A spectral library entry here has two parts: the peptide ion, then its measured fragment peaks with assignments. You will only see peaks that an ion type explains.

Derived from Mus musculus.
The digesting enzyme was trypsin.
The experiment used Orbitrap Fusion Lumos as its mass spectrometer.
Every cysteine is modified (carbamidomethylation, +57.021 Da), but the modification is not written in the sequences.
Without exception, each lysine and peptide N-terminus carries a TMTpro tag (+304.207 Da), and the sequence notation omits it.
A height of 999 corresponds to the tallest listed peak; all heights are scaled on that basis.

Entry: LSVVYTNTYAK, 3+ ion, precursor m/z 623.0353
136.0762 999 imm Y
188.1043 30 int. TN-CO
198.0892 77 int. TN-H2O
216.0994 114 int. TN
237.1243 108 int. YT-CO
247.1087 84 int. YT-H2O
265.1191 57 int. YT
305.2156 150 tag ion
390.3059 60 a1
418.3007 213 b1
451.3227 439 y1
477.3414 28 a2
487.3217 58 b2-H2O
505.3326 384 b2
522.3591 609 y2
576.4098 116 a3
586.3918 157 b3-H2O
604.4014 881 b3
675.4710 81 a4
685.4242 206 y3
703.4702 865 b4
768.4595 29 y4-H2O
786.4720 58 y4
838.5431 34 a5
866.5369 200 b5
949.5710 41 b6-H2O
967.5896 32 b6
Reliability: 0.99